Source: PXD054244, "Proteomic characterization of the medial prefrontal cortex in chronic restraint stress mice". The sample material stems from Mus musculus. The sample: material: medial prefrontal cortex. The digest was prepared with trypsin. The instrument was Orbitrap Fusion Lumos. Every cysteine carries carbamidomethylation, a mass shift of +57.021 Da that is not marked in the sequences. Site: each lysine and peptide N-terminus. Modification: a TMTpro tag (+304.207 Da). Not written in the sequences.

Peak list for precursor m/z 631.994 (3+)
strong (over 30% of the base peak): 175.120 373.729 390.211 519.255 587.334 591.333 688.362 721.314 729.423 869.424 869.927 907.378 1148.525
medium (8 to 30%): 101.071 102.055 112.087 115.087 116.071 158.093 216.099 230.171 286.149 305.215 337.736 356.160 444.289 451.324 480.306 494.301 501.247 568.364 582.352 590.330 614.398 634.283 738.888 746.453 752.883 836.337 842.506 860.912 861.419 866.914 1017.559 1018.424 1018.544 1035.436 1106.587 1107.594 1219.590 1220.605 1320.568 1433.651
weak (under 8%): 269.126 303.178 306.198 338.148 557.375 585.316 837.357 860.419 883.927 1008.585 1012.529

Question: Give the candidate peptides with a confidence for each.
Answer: RLGDLQADSDESQR
Probability: 0.99

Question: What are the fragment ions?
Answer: imm. Q (101.071); imm. E (102.055); imm. R-NH3 (112.087); y1-NH3 (158.093); y1 (175.120); SQ internal (216.099); y2-NH3 (286.149); y2 (303.178); cleaved tag (305.215); b4^2 (373.729); y3 (390.211); b6^2 (494.301); y4-H2O (501.247); y4 (519.255); b2-NH3 (557.375); b8^2 (587.334); b3-NH3 (614.398); y5 (634.283); b10^2 (688.362); y6 (721.314); b4-NH3 (729.423); b4 (746.453); b11^2 (752.883); y7 (836.337); b5-NH3 (842.506); b13^2 (860.419); y8 (907.378); y9-NH3 (1018.424); y9 (1035.436); y10 (1148.525); y12 (1320.568); y13 (1433.651)

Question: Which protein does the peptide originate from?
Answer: Unconventional myosin-XVIIIa (Myo18a, Q9JMH9), residues 1406 to 1419.

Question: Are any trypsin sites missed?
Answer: It contains 1, located after R1.

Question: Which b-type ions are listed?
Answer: b4, b6, b8, b10, b11 and b13.